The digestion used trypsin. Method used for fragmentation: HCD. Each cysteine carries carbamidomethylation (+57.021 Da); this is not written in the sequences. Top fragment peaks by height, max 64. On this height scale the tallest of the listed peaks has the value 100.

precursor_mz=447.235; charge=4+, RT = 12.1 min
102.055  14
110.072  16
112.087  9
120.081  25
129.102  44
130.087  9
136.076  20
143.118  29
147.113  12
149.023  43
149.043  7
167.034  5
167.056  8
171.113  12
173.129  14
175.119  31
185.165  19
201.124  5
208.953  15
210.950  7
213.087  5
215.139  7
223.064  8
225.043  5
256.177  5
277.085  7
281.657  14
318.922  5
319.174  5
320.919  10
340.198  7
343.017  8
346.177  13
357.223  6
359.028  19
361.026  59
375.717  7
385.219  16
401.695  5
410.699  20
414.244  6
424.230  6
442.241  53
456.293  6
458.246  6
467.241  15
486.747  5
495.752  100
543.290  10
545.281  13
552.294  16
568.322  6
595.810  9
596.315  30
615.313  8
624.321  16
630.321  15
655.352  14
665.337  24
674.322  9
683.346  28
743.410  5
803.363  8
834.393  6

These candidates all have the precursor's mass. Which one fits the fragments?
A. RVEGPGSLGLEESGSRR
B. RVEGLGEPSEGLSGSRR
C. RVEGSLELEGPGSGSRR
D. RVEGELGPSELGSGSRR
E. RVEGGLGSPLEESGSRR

RVEGPGSLGLEESGSRR, candidate A.

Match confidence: secure, 99%
What each peak is: 102.055 imm. E, 112.087 imm. R-NH3, 120.081 b_2-NH3^2+, 143.118 int(LG-CO), 171.113 int(LG), 173.129 int(SL-CO), 175.119 y_1, 201.124 int(SL), 256.177 b_2, 281.657 y_5^2+, 346.177 y_6^2+, 357.223 a_3, 385.219 b_3, 401.695 y_7-H2O^2+, 410.699 y_7^2+, 414.244 a_4, 424.230 b_4-H2O, 442.241 b_4, 458.246 y_4-NH3, 467.241 y_8^2+, 486.747 y_9-H2O^2+, 495.752 y_9^2+, 543.290 y_10-H2O^2+, 545.281 y_5-NH3, 552.294 y_10^2+, 568.322 a_6, 595.810 y_11^2+, 596.315 b_6, 615.313 y_12-H2O^2+, 624.321 y_12^2+, 655.352 a_7, 665.337 b_7-H2O, 674.322 y_6-NH3, 683.346 b_7, 803.363 y_7-NH3